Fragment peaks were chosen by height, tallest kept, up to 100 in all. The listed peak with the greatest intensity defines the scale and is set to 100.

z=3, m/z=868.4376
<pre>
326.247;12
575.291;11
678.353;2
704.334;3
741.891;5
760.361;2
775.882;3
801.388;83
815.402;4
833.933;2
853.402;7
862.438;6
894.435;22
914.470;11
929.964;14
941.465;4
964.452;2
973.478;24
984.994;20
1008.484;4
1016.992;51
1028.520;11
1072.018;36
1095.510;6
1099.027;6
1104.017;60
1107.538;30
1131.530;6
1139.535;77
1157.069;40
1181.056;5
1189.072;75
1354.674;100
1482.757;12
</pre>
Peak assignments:
y5 575.291
y6 +E 704.334
y7 +P 801.388
y8 +L 914.470
y9 +N 1028.520
y12 +PTQ 1354.674
y13 +K 1482.757
y13++ 741.891
y14++ +M(ox) 815.402
y16++ +GT 894.435
y17++ +A 929.964
y18++ +S 973.478
y19++ +S 1016.992
y20++ +C(pam) 1104.017
y21++ +A 1139.535
y22++ +V 1189.072
b3 +IIV 326.247
b21++ 1107.538
y19-CH4SO++ 984.994
y19-NH3++ 1008.484
y20-CH4SO++ 1072.018
y20-NH3++ 1095.510
y22-CH4SO++ 1157.069
b21-NH3++ 1099.027
p-H2O+++ 862.438
First choice: IIVAC(pam)SSAGTM(ox)KPTQNLPEGQQSR (prob. 0.90)
Modifications: propionamide on C5 and oxidation on M11
Elemental formula: C107H183N33O38S2
Intensity explained: 96%
Backbone bonds with an ion: 16 of 23
Organism: Arabidopsis thaliana
Observed mass: 2602.291 Da
Order not shown by the fragments: G9-T10, P13-Q15, G20-Q21, Q22-R24

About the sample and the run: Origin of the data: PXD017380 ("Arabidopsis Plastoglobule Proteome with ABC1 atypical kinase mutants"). Source organism: Arabidopsis thaliana. Sample details: strain: Col-0; time: 2.5 weeks growth; medium: soil, 16 hour photoperiod. Protein cleavage by trypsin. Mass spectrometer: Q Exactive.